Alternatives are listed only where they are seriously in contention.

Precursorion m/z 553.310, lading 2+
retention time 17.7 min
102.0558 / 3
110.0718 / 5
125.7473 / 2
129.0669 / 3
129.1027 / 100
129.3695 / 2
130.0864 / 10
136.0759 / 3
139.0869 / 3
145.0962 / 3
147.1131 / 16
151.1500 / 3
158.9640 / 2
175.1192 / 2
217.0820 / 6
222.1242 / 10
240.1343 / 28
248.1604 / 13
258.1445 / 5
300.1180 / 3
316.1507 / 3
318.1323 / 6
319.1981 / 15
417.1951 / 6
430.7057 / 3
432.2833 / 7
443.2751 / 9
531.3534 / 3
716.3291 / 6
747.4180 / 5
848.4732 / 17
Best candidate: EKTSEVIATK
Confidence: 0.99
Next best: -
PTMs: none
Molecular formula: C47H84N12O18
Monoisotopic mass: 1104.6027 Da
Stretches of unproven order: E1-K2, S4-E5
Fragment ions:
147.1131  y1
248.1604  y2
319.1981  y3
432.2833  y4
531.3534  y5
747.4180  y7
848.4732  y8
258.1445  b2
129.1027  y1-H2O
130.0864  y1-NH3
240.1343  b2-H2O
102.0558  a1
217.0820  int SE
300.1180  int TSE-H2O
316.1507  int SEV
318.1323  int TSE
417.1951  int TSEV

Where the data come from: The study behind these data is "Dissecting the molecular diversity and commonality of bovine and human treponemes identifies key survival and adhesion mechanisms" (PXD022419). Recorded for this sample: material: cell pellet. The peptides come from proteins digested with trypsin. Which instrument? Q Exactive.